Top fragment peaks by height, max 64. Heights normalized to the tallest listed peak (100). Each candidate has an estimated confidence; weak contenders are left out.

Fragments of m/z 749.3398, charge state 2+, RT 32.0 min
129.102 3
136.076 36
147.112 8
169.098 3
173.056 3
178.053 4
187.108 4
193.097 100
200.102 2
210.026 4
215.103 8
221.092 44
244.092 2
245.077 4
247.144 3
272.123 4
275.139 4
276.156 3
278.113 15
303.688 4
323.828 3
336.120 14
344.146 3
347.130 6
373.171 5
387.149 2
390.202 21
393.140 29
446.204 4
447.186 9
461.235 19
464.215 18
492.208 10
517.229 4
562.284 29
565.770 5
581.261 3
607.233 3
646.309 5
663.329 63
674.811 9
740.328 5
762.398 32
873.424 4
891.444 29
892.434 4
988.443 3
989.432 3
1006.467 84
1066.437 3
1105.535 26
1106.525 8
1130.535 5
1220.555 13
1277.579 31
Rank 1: GYGDVDEVTTANEK
Confidence: 0.99
Mods: none
Molecular formula: C62H96N16O27
Theoretical neutral mass: 1496.6631 Da
Error: +1.3 ppm
Matched intensity: 88%
Source protein: 4-hydroxy-3-methylbut-2-enyl diphosphate reductase (ispH, A0A9R0P5P7)
Position in protein: 306-319
Protein's organism: Amycolatopsis mediterranei
What each peak is: 193.097 a(2) | 1006.467 y(9) | 663.329 y(6) | 221.092 b(2) | 136.076 imm. Y | 762.398 y(7) | 1277.579 y(12) | 891.444 y(8) | 393.140 b(4) | 562.284 y(5) | 1105.535 y(10) | 390.202 y(3) | 461.235 y(4) | 464.215 a(5) | 278.113 b(3) | 336.120 internal YGD | 1220.555 y(11) | 492.208 b(5) | 215.103 internal DV | 147.112 y(1) | 373.171 y(3)-NH3 | 740.328 precursor-H2O++ | 646.309 y(6)-NH3 | 187.108 internal DV-CO | 245.077 internal DE | 272.123 internal GDV | 873.424 y(8)-H2O | 989.432 y(9)-NH3 | 173.056 internal GD | 129.102 y(1)-H2O | 276.156 y(2) | 344.146 internal VDE | 607.233 b(6) | 387.149 internal GDVD | 244.092 internal NE

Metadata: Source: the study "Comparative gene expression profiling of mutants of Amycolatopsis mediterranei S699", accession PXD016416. The sample under study is from Amycolatopsis mediterranei S699. The proteins underwent trypsin digestion. MS/MS acquired on Q Exactive.